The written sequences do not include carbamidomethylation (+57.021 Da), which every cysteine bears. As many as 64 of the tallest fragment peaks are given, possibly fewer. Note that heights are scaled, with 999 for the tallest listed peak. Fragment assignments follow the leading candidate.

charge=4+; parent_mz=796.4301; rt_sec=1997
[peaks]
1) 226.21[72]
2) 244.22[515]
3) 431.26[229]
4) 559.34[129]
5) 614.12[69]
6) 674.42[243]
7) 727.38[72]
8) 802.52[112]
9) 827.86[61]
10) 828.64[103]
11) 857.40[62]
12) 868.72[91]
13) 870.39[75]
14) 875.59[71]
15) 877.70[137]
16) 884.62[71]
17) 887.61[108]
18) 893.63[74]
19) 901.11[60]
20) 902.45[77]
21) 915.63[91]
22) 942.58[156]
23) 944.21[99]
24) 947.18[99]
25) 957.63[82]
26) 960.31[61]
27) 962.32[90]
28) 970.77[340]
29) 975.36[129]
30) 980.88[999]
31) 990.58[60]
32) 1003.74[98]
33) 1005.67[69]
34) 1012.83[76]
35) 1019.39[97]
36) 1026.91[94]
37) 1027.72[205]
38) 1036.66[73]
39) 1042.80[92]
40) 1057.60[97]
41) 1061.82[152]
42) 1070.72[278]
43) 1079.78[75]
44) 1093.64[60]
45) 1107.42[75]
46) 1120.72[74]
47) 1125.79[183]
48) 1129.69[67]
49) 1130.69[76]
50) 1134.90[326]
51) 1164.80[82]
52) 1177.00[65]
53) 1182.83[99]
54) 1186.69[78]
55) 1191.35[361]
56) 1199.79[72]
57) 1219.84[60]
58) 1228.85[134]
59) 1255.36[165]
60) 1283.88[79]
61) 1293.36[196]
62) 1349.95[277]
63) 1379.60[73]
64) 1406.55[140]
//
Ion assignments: 244.22 (y2), 674.42 (y6), 802.52 (y7), 915.63 (y8), 1130.69 (y10), 1228.85 (y22²⁺), 727.38 (b6), 957.63 (b8), 614.12 (b10²⁺), 827.86 (b14²⁺), 877.70 (b15²⁺), 970.77 (b17²⁺), 1026.91 (b18²⁺), 1134.90 (b20²⁺), 1191.35 (b21²⁺), 1255.36 (b22²⁺), 980.88 (b26³⁺), 226.21 (y2-H2O), 559.34 (y5-H2O), 1283.88 (y12-NH3), 1219.84 (y22-H2O²⁺), 868.72 (b15-H2O²⁺), 1061.82 (b19-H2O²⁺), 1125.79 (b20-H2O²⁺), 1070.72 (b9 or b19²⁺)
First choice: KLIEQDETIRPETTVEGLSQLKPAFDPK
ID confidence: 99%
Competing matches: -
Theoretical neutral mass: 3181.6871 Da
Error: +1.3 ppm
Backbone bonds with an ion: 11 of 27
Residues whose order the peaks leave open: K1-D6, E7-T8, I9-R10, P11-T14, E16-G17, S19-Q20, P23-D26, P27-K28

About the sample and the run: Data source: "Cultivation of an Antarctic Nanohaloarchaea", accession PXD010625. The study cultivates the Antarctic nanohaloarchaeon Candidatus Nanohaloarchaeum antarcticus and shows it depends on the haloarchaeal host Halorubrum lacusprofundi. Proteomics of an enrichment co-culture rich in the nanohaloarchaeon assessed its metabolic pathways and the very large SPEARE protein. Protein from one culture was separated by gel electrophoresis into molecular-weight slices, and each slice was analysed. The digest was prepared with trypsin. These spectra were measured on Orbitrap Fusion Lumos. MS2 resolution: low (0.5 m/z tolerance).